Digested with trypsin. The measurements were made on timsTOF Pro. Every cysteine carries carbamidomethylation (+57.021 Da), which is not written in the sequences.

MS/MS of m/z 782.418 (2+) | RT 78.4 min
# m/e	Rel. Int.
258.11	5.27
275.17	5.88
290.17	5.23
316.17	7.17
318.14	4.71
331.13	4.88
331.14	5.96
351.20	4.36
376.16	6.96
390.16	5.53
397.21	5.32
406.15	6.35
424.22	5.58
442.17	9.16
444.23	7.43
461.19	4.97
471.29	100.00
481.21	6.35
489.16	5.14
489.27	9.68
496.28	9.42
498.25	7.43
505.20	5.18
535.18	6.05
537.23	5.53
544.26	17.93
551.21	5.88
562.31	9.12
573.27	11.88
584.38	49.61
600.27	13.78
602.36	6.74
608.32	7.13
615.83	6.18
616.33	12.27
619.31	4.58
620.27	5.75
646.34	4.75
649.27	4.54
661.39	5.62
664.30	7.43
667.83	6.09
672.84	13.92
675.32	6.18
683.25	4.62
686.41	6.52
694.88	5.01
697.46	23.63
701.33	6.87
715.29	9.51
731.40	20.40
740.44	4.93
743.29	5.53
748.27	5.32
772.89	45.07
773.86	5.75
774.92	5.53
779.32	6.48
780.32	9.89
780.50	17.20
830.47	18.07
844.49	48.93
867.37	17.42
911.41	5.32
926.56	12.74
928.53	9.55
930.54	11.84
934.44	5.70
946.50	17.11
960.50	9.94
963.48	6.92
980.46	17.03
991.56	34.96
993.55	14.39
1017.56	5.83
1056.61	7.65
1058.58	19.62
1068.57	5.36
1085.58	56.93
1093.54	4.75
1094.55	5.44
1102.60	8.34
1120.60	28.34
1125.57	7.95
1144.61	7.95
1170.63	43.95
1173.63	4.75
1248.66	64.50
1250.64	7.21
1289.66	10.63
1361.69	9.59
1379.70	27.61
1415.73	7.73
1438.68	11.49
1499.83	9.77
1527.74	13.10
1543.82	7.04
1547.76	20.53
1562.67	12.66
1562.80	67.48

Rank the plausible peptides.
LAMQEFM[Oxidation]ILPVGAK
P(correct): 99%

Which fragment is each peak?
- 471.29: y5
- 1248.66: y11
- 584.38: y6
- 844.49: y8
- 991.56: y9
- 1120.60: y10
- 1379.70: y12
- 697.46: y7
- 867.37: b7
- 780.50: y8-CH4SO
- 980.46: b8
- 573.27: b5
- 1289.66: b11
- 1361.69: y12-H2O
- 496.28: y9++
- 1102.60: y10-H2O
- 1056.61: y10-CH4SO
- 444.23: b4
- 316.17: b3
- 615.83: y11-H2O++
- 331.14: int(AMQ)
- 275.17: y3
- 537.23: int(EFM[Oxidation]I)
- 1094.55: b9 13C
- 1093.54: b9